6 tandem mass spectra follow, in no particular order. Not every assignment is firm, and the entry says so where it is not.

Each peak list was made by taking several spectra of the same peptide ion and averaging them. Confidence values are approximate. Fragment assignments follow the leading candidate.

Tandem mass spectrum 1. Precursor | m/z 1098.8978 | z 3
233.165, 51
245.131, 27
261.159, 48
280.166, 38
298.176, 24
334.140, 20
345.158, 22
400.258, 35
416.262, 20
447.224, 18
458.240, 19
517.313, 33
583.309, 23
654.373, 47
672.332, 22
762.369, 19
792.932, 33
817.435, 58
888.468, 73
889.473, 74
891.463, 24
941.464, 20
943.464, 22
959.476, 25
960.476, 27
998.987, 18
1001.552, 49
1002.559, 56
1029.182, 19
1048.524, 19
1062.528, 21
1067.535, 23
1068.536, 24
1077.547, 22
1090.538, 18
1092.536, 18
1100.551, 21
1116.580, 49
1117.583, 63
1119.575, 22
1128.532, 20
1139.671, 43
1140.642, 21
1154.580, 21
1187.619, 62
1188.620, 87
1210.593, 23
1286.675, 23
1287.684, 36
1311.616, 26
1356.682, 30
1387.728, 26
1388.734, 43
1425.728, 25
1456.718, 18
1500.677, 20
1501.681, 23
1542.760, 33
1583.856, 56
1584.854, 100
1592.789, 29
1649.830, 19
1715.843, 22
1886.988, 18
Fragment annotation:
416.262,y4
517.313,y5
654.373,y6
817.435,y7
888.468,y8
1001.552,y9
1116.580,y10
1187.619,y11
1286.675,y12
1387.728,y13
1583.856,y15
280.166,internal PVT-H2O
298.176,internal PVT
583.309,internal PVTVAD
889.473,y8 13C
1002.559,y9 13C
1117.583,y10 13C
1188.620,y11 13C
1388.734,y13 13C
1584.854,y15 13C
Top hit: LVGDSLGMTVQGHDSTLPVTVADIAYHTAAVR
Est. probability: 0.90
Elemental formula: C143H232N40O47S | Organism: Escherichia coli

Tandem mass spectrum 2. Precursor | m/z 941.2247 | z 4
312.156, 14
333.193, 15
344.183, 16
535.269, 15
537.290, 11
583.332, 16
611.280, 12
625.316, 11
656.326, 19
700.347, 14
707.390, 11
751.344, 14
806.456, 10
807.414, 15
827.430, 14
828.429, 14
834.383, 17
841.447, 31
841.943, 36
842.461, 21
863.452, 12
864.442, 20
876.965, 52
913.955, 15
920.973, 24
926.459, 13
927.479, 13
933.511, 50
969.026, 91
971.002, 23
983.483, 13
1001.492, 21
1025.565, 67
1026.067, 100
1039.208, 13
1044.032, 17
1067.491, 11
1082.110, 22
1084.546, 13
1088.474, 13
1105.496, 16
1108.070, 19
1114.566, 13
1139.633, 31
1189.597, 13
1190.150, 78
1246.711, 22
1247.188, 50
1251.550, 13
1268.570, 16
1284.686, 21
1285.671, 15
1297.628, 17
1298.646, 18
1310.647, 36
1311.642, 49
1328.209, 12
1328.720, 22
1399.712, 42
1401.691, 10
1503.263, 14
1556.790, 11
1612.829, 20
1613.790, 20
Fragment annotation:
537.290,y4
707.390,y6
806.456,y7
841.447,y14++
876.965,y15++
933.511,y16++
969.026,y17++
1025.565,y18++
1082.110,y19++
1139.633,y20++
1190.150,y21++
1246.711,y22++
1328.209,y23++
312.156,b3-H2O
841.943,y14++ 13C
1026.067,y18++ 13C
1328.720,y23++ 13C
Top hit: LTN(deam)NN(deam)AQGEYYITDIIALAYQEGREIVAVHPQR
Est. probability: 0.40
Not ruled out: LTN(deam)N(deam)NAQGEYYITDIIALAYQEGREIVAVHPQR - 0.30; LTNN(deam)N(deam)AQGEYYITDIIALAYQEGREIVAVHPQR - 0.20
Organism: Escherichia coli

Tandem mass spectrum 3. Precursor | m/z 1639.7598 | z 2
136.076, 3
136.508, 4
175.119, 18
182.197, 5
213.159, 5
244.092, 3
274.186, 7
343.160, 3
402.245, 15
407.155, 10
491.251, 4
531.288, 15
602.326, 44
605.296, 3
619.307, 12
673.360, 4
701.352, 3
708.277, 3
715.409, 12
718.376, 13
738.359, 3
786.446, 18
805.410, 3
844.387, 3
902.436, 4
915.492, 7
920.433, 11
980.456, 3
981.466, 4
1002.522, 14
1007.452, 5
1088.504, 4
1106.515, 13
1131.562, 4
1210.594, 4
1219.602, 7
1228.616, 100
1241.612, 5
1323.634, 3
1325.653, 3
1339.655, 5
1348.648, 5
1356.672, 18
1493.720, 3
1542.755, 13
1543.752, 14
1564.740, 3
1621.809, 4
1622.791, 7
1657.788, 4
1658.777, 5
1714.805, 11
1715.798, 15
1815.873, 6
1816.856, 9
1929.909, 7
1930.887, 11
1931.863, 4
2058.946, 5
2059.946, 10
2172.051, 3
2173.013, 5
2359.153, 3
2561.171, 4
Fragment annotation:
175.119,y1
274.186,y2
402.245,y3
531.288,y4
602.326,y5
715.409,y6
786.446,y7
915.492,y8
1002.522,y9
1131.562,y10
1228.616,y11
1356.672,y12
1542.755,y13
1657.788,y14
1714.805,y15
1815.873,y16
1930.887,y17
2059.946,y18
2173.013,y19
2561.171,y22
213.159,b2
491.251,b4
619.307,b5
718.376,b6
805.410,b7
920.433,b8
1106.515,b9
1219.602,b10
1348.648,b11
1210.594,y11-H2O
1339.655,y12-NH3
701.352,b6-NH3
902.436,b8-H2O
1088.504,b9-H2O
244.092,internal DQ
343.160,internal DQV
407.155,internal YDQ
136.076,immonium Y
1543.752,y13 13C
1658.777,y14 13C
1715.798,y15 13C
1816.856,y16 13C
1931.863,y17 13C
Top hit: LVYDQVSDWLEN(deam)TGDWQPESEAIAEQVR
Est. probability: 0.99
Elemental formula: C144H212N36O52 | Organism: Escherichia coli

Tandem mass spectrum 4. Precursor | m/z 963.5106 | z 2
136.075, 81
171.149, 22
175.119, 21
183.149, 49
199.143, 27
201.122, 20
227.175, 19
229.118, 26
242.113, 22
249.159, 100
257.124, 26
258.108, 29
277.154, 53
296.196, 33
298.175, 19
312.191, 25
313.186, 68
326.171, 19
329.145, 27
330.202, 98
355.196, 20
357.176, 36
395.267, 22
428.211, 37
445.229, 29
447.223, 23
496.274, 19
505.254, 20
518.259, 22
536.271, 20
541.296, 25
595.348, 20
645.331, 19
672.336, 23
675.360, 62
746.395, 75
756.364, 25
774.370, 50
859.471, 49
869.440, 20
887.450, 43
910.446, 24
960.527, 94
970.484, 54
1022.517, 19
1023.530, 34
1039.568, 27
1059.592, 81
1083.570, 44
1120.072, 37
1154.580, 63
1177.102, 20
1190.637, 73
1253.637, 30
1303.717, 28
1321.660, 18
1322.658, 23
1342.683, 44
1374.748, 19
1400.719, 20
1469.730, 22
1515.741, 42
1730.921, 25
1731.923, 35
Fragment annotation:
330.202,y3
445.229,y4
1039.568,y10
227.175,b2
774.370,b7
887.450,b8
1083.570,b10
312.191,y3-H2O
756.364,b7-H2O
869.440,b8-H2O
Top hit: LLMEETGIPVVVAEDPLT
Est. probability: 0.90
Elemental formula: C86H144N18O29S | Organism: Escherichia coli

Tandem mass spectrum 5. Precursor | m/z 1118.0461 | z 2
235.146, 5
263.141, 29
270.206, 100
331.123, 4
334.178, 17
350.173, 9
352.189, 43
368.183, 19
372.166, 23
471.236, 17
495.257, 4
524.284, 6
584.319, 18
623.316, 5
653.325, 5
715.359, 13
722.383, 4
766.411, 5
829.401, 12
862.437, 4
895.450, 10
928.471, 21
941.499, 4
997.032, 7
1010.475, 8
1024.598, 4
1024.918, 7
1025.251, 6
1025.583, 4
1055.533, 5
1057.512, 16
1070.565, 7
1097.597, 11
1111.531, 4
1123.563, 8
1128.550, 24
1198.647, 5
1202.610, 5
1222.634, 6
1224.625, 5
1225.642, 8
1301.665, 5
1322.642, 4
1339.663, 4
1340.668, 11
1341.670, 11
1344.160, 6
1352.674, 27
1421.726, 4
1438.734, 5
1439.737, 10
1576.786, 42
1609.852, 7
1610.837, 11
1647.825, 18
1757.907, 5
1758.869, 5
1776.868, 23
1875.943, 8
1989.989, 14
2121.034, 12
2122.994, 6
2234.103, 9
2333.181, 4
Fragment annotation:
524.284,y4
653.325,y5
766.411,y6
895.450,y7
1010.475,y8
1123.563,y9
1222.634,y10
1576.786,y13
1647.825,y14
1776.868,y15
1875.943,y16
1758.869,y15-H2O
1322.642,b12-H2O
350.173,internal TTF
Top hit: LMN(deam)VEAPQEVIDELETTFR
Est. probability: 0.99
Elemental formula: C97H155N23O35S | Organism: Escherichia coli

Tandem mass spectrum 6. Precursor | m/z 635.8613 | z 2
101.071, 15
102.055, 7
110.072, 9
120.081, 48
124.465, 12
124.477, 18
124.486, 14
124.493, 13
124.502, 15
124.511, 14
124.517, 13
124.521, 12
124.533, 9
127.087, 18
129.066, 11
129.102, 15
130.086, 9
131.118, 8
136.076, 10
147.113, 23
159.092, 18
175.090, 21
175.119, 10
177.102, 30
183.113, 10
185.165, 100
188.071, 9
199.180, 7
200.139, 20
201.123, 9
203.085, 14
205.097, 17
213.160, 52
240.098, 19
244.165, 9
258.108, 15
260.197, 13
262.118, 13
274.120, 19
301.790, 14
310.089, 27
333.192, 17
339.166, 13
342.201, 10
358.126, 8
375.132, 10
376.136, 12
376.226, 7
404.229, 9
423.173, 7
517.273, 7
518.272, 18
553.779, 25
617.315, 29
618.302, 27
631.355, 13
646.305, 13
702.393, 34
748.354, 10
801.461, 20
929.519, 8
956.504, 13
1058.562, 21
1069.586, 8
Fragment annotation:
147.113,y1
333.192,y2
404.229,y3
518.272,y4
631.355,y5
702.393,y6
801.461,y7
929.519,y8
1058.562,y9
213.160,b2
342.201,b3
129.102,y1-H2O
130.086,y1-NH3
185.165,a2
101.071,immonium Q
102.055,immonium E
159.092,immonium W
Top hit: LVEQVALNAWK
Est. probability: 0.99
Elemental formula: C59H95N15O16 | Organism: Escherichia coli

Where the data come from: Derived from Escherichia coli. Spectra were acquired by HCD fragmentation.